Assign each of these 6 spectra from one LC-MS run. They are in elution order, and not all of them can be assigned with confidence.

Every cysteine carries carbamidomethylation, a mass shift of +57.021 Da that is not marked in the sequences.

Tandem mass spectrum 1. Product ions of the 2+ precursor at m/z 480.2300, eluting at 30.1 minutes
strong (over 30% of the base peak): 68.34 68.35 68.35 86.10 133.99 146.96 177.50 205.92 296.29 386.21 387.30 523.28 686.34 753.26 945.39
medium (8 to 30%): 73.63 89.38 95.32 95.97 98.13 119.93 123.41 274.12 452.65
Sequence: LCYHNPR
Confidence: 95%
Error: +1.2 ppm
Peak assignments: 386.21 is y3+; 523.28 is y4+; 686.34 is y5+; 274.12 is b2+; 86.10 is immonium L/I

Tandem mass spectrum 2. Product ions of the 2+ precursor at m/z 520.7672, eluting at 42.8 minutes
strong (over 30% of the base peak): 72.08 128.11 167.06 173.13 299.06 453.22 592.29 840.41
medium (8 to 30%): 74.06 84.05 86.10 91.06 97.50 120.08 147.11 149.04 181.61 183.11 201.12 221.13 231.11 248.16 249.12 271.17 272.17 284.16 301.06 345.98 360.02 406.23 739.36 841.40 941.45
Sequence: VTTFADGTTK
Confidence: 99%
Error: +1.2 ppm
Peak assignments: 147.11 is y1+; 248.16 is y2+; 406.23 is y4+; 592.29 is y6+; 739.36 is y7+; 840.41 is y8+; 941.45 is y9+; 201.12 is b2+; 183.11 is b2-H2O+; 284.16 is b3-H2O+; 173.13 is a2+; 221.13 is internal-TF-CO; 231.11 is internal-TF-H2O; 249.12 is internal-TF; 72.08 is immonium V; 74.06 is immonium T; 120.08 is immonium F

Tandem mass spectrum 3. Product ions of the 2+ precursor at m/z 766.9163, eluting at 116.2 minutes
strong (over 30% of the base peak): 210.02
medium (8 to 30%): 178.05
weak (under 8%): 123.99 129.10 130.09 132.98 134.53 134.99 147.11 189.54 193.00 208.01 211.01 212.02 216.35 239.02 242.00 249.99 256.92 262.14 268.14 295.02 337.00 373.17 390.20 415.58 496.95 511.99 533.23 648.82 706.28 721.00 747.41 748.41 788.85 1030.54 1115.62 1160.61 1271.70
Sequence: [Gln->pyro-Glu]-QRPLPTAPWLQDK
Confidence: 90%
Error: +2.2 ppm
Peak assignments: 147.11 is y1+; 262.14 is y2+; 390.20 is y3+; 268.14 is b2+; 747.41 is b7+; 1030.54 is b9+; 129.10 is y1-H2O+; 130.09 is y1-NH3+; 373.17 is y3-NH3+

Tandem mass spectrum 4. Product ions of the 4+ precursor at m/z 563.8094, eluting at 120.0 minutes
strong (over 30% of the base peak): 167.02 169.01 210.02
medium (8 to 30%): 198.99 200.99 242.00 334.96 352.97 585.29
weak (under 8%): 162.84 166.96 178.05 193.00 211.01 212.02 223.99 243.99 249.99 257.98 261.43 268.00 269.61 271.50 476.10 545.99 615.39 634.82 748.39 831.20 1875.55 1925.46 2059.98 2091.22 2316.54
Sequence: TEREVRWPDVINAAVQIQK
Confidence: 60%
Not ruled out: other (prob. 40%)
Peak assignments: 615.39 is y5+; 585.29 is b9++; 634.82 is b10++; 748.39 is b12++

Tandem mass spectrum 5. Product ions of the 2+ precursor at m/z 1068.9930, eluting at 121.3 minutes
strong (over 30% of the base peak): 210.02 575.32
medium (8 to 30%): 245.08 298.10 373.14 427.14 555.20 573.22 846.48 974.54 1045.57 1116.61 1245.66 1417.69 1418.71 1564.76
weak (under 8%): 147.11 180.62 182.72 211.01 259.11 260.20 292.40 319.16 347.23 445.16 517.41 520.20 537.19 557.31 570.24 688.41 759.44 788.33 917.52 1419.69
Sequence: EADEQFGDEAAGASALPMSLK
Confidence: 99%
Error: +1.6 ppm
Peak assignments: 147.11 is y1+; 260.20 is y2+; 347.23 is y3+; 575.32 is y5+; 688.41 is y6+; 759.44 is y7+; 846.48 is y8+; 917.52 is y9+; 974.54 is y10+; 1045.57 is y11+; 1116.61 is y12+; 1245.66 is y13+; 1417.69 is y15+; 1564.76 is y16+; 445.16 is b4+; 573.22 is b5+; 557.31 is y5-H2O+; 298.10 is b3-H2O+; 427.14 is b4-H2O+; 555.20 is b5-H2O+; 245.08 is internal-DE; 373.14 is internal-DEQ; 520.20 is internal-DEQF

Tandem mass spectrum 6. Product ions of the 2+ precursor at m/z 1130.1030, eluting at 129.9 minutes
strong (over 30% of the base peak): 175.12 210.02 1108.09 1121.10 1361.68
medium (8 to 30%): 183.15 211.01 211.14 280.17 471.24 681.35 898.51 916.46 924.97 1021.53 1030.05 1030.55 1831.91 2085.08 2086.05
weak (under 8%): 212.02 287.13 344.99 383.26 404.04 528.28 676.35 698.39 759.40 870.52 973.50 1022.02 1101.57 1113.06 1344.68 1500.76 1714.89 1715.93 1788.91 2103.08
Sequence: VTPLPAYRPPQSYLMGLAER
Confidence: 90%
Error: +1.5 ppm
Peak assignments: 175.12 is y1+; 676.35 is y6+; 1361.68 is y12+; 681.35 is y12++; 759.40 is y13++; 924.97 is y16++; 1030.05 is y18++; 898.51 is b8+; 1714.89 is b15+; 2085.08 is b19+; 287.13 is y2-NH3+; 528.28 is y5-NH3+; 1344.68 is y12-NH3+; 1500.76 is y13-NH3+; 1831.91 is y16-NH3+; 916.46 is y16-NH3++; 280.17 is b3-H2O+; 870.52 is a8+; 1121.10 is precursor-H2O++; 183.15 is internal-PL-CO; 211.14 is internal-PL; 1030.55 is y18++ iso1

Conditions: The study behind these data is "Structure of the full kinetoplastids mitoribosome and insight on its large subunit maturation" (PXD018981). Species listed for the study: Leishmania tarentolae and Trypanosoma cruzi cruzi. Proteolysis was carried out with trypsin. Spectra were acquired on Q Exactive.